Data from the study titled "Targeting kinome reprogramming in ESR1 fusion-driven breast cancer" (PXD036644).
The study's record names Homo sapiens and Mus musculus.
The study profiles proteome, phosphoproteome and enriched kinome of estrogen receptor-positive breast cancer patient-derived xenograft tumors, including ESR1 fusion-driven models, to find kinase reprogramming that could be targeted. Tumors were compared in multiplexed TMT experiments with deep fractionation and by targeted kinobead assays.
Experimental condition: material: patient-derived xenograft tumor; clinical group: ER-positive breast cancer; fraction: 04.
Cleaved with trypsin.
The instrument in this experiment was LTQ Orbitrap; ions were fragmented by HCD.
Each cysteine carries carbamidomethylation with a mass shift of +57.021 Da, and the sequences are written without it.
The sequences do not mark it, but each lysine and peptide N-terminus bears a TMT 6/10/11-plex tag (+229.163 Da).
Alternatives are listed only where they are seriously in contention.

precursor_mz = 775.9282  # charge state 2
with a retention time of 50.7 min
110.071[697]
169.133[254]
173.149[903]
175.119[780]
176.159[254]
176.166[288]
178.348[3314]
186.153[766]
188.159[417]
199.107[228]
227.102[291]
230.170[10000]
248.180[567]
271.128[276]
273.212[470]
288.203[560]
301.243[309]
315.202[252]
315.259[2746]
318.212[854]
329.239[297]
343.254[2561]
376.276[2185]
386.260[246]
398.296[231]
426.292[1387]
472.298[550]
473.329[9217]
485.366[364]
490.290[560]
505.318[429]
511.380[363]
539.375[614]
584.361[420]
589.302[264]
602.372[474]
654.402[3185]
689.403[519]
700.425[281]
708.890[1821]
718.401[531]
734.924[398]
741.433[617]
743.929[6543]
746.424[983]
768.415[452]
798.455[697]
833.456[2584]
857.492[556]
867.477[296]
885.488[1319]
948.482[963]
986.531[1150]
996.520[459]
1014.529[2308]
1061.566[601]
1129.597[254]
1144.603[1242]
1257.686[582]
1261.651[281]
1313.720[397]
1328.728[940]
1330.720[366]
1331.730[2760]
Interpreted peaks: 376.276: y(1); 473.329: y(2); 602.372: y(3); 689.403: y(4); 746.424: y(5); 833.456: y(6); 948.482: y(7); 1061.566: y(8); 343.254: b(1); 490.290: b(2); 718.401: b(4); 584.361: y(3)-H2O; 1144.603: y(9)-CH4SO; 426.292: b(2)-CH4SO; 539.375: b(3)-CH4SO; 654.402: b(4)-CH4SO; 741.433: b(5)-CH4SO; 798.455: b(6)-CH4SO; 885.488: b(7)-CH4SO; 1014.529: b(8)-CH4SO; 315.259: a(1); 743.929: precursor-CH4SO²⁺; 230.170: tag ion
Possible identities:
* LM[Oxidation]LDSGSEPK [firm]
Mods: oxidation on M2; Molecular formula: C61[13C]8H117N13[15N]2O22S; Monoisotopic mass: 1549.8427 Da; Matched intensity: 67%; Bonds covered: 9 of 9; Measured neutral mass: 1549.842 Da; Order not shown by the fragments: none